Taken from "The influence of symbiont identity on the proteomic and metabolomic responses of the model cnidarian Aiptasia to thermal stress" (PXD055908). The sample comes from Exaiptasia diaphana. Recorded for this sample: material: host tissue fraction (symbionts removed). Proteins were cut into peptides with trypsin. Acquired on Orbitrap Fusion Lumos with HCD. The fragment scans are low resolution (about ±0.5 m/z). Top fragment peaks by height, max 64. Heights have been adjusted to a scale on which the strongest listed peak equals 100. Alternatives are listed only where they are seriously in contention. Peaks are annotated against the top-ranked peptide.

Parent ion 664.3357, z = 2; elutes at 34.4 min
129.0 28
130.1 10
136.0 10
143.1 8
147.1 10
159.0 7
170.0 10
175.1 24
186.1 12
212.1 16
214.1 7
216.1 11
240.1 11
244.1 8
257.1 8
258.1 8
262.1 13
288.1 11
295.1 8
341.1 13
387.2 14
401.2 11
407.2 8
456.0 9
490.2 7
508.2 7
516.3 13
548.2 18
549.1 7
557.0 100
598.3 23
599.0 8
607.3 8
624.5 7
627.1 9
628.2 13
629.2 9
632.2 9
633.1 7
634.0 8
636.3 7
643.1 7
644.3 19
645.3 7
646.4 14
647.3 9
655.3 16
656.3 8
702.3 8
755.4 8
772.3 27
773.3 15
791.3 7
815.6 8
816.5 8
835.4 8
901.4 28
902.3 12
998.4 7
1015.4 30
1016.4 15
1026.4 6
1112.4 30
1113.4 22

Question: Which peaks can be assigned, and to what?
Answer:
| m/z | ion |
|---|---|
| 175.1 | y1+ |
| 288.1 | y2+ |
| 401.2 | y3+ |
| 516.3 | y4+ |
| 644.3 | y5+ |
| 772.3 | y6+ |
| 901.4 | y7+ |
| 1015.4 | y8+ |
| 508.2 | y8++ |
| 1112.4 | y9+ |
| 557.0 | y9++ |
| 607.3 | y10++ |
| 636.3 | y11++ |
| 216.1 | b3+ |
| 755.4 | y6-NH3+ |
| 998.4 | y8-NH3+ |
| 295.1 | b4-H2O+ |
| 655.3 | precursor-H2O++ |
| 645.3 | y5+ isotope |
| 773.3 | y6+ isotope |
| 902.3 | y7+ isotope |
| 1016.4 | y8+ isotope |
| 1113.4 | y9+ isotope |

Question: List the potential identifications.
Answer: GGTPNEQQDLIR
How sure: 99%

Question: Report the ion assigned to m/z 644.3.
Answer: Peak m/z 644.3 -> y5+: the last 5 residues (QDLIR), charge 1+.

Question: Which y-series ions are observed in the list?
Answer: y1, y2, y3, y4, y5, y6, y7, y8, y9, y10 and y11.

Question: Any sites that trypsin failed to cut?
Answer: The peptide contains none.